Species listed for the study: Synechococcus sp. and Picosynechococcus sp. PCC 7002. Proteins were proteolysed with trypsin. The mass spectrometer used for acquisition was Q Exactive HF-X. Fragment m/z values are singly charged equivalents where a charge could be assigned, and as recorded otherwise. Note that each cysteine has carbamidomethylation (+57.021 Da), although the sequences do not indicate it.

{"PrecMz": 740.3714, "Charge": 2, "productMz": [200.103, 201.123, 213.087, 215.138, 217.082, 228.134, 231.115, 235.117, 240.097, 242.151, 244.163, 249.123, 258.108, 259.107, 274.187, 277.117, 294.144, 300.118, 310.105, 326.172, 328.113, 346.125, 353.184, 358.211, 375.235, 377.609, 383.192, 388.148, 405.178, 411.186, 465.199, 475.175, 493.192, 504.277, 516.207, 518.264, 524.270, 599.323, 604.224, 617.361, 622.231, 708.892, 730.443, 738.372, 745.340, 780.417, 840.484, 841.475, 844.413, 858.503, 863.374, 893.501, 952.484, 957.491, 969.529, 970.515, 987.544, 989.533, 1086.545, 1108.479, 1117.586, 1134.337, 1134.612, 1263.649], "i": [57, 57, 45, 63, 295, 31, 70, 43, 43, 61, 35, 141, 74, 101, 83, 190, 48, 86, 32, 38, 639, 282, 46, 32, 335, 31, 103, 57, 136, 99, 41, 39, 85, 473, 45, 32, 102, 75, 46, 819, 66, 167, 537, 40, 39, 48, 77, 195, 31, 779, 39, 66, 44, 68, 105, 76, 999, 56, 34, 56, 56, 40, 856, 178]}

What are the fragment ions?
201.123 -> internal TV, 217.082 -> b2, 240.097 -> internal EQ-H2O, 242.151 -> internal QI, 249.123 -> internal EF-CO, 258.108 -> internal EQ, 259.107 -> internal EF-H2O, 274.187 -> y2, 277.117 -> internal EF, 328.113 -> b3-H2O, 346.125 -> b3, 358.211 -> y3-NH3, 375.235 -> y3, 405.178 -> internal FEQ, 465.199 -> a4, 475.175 -> b4-H2O, 493.192 -> b4, 504.277 -> y4, 604.224 -> b5-H2O, 617.361 -> y5, 622.231 -> b5, 730.443 -> y6, 840.484 -> y7-H2O, 841.475 -> y7-NH3, 858.503 -> y7, 863.374 -> b7, 969.529 -> y8-H2O, 970.515 -> y8-NH3, 987.544 -> y8, 1117.586 -> y9-NH3, 1134.612 -> y9, 1263.649 -> y10

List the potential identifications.
DTEFEQILETVR
Assignment confidence: 99%

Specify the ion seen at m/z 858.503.
At m/z 858.503: y7, corresponding to the last 7 residues (QILETVR), charge 1+.

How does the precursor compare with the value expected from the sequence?
The calculated value is m/z 740.3699, and the resulting error is +2.0 ppm.

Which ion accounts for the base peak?
That's y8 at m/z 987.544, in other words the last 8 residues (EQILETVR), charge 1+.

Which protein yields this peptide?
Biotin synthase (bioB, B1XNE1, Picosynechococcus sp.), residues 151 to 162.